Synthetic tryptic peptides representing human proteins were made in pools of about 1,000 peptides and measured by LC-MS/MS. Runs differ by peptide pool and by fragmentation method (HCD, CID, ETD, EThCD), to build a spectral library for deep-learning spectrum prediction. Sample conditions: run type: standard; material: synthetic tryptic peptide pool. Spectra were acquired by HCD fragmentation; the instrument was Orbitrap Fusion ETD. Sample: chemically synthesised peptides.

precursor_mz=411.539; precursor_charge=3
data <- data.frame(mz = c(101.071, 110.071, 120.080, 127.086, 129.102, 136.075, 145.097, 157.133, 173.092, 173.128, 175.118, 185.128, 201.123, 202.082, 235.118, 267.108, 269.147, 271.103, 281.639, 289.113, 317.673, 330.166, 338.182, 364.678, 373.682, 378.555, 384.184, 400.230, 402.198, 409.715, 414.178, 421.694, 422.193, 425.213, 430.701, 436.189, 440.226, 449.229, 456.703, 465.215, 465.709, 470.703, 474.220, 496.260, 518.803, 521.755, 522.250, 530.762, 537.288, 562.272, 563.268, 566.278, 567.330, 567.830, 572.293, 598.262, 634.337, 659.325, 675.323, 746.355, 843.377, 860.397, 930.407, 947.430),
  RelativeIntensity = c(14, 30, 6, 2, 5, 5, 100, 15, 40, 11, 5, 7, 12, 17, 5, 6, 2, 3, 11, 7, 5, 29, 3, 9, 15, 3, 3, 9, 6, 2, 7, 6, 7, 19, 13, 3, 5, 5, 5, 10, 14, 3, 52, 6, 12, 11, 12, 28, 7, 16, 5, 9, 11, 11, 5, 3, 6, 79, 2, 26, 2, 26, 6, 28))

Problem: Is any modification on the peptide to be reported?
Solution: No, none.

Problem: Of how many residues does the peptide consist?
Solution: Peptide length = 11 residues.

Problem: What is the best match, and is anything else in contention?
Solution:
  TALSNSPHSRY (confidence 0.99)

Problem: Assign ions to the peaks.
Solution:
338.18	y2
425.21	y3
562.27	y4
281.64	y4++
659.33	y5
330.17	y5++
746.36	y6
373.68	y6++
860.40	y7
430.70	y7++
947.43	y8
474.22	y8++
530.76	y9++
566.28	y10++
173.09	b2
364.68	y6-H2O++
843.38	y7-NH3
421.69	y7-H2O++
422.19	y7-NH3++
930.41	y8-NH3
465.22	y8-H2O++
465.71	y8-NH3++
521.76	y9-H2O++
522.25	y9-NH3++
145.10	a2
157.13	int AL-CO
173.13	int LS-CO
185.13	int AL
201.12	int LS
202.08	int SN
235.12	int PH
271.10	int SNS-H2O
289.11	int SNS
402.20	int LSNS
436.19	int NSPH
110.07	Imm-H
136.08	Imm-Y
563.27	y4 M+1

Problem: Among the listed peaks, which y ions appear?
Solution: y2, y3, y4, y5, y6, y7, y8, y9 and y10.

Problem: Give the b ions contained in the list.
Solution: b2.

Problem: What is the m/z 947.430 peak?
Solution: The signal at m/z 947.430 is annotated y8: the last 8 residues (SNSPHSRY), charge 1+.